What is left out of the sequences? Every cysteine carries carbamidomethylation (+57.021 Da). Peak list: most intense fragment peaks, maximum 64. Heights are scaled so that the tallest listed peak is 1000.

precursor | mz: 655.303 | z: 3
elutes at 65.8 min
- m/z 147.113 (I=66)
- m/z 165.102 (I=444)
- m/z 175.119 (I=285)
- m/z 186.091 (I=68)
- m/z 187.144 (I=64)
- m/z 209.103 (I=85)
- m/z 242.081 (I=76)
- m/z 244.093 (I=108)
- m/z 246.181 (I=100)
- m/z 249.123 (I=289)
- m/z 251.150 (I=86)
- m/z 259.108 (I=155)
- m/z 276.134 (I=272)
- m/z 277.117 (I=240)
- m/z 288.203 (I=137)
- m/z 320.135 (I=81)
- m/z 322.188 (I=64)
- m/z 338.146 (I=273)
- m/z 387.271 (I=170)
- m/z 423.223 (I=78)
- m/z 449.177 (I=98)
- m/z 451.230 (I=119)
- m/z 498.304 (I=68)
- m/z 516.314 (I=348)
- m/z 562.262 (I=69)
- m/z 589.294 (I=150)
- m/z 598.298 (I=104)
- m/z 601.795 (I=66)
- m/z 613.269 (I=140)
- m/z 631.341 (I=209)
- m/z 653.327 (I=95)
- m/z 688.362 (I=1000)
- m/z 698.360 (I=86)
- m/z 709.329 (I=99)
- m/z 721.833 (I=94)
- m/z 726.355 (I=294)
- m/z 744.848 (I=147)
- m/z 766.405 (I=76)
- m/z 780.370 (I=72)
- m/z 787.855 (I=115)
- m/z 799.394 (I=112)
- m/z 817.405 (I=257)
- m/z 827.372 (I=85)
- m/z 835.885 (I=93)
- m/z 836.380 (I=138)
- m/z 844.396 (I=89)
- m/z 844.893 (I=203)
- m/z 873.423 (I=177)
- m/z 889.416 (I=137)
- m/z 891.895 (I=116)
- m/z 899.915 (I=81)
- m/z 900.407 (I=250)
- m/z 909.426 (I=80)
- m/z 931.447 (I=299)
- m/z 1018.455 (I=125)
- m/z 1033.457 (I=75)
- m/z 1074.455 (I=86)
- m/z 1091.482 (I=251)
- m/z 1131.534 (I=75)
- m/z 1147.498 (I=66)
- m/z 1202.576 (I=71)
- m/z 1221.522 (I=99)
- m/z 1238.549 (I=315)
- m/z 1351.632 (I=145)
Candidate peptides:
* FEIDQEALEYHGVEER (0.99)
Calculated mass: 1962.8959 Da | Bonds covered: 9 of 15 | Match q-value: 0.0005 | Precursor neutral mass: 1962.887 Da | Order not fixed by the main ion series: F1-E2, D4-E6, G12-E15
Ions assigned: 175.119 = y1; 249.123 = a2; 259.108 = b2-H2O; 277.117 = b2; 589.294 = y5; 601.795 = y10++; 709.329 = y6-NH3; 721.833 = y12-NH3++; 726.355 = y6; 787.855 = y13++; 835.885 = y14-NH3++; 836.380 = y14-NH3++ iso1; 844.396 = y14++; 889.416 = y7; 899.915 = y15-H2O++; 900.407 = y15-NH3++; 1018.455 = y8; 1131.534 = y9; 1202.576 = y10; 1221.522 = b10-NH3; 1238.549 = b10

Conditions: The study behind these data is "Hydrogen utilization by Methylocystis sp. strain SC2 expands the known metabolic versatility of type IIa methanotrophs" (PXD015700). Species: Methylocystis hydrogenophila. Peptides were generated by digestion with trypsin. The spectra were recorded on Q Exactive.